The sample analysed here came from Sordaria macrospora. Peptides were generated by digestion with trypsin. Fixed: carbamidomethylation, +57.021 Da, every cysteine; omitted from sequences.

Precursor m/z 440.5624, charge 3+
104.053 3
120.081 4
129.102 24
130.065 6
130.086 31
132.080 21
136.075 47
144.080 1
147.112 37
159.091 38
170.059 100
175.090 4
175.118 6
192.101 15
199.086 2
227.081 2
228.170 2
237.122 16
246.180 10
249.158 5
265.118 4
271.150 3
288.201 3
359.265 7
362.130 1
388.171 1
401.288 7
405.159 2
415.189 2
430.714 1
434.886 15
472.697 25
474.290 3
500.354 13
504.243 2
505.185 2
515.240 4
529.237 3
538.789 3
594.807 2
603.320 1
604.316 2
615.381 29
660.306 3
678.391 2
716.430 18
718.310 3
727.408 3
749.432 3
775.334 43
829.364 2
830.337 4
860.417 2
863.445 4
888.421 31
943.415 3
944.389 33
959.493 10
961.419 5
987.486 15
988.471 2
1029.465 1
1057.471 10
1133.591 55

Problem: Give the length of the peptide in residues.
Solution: It has 11 residues.

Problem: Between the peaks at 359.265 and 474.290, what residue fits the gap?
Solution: With a residue mass of 115.027, aspartate (D) matches the gap of 115.025.

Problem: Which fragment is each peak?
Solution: y1 (147.112), y2 (246.180), y3 (359.265), y4 (474.290), y7 (863.445), y9^2 (538.789), y10 (1133.591), b8 (961.419), y1-18 (129.102), y1-17 (130.086), y2-18 (228.170), b7-17 (829.364), b8-17 (944.389), b8-17^2 (472.697), b9-17 (1057.471), b9-17^2 (529.237), prec-17^3 (434.886), int. GGR (271.150), imm Y (136.075), imm W (159.091)

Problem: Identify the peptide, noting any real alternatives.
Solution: WGGRPYEDLVK, probability 99%

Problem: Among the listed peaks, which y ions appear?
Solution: y1, y2, y3, y4, y7, y9 and y10.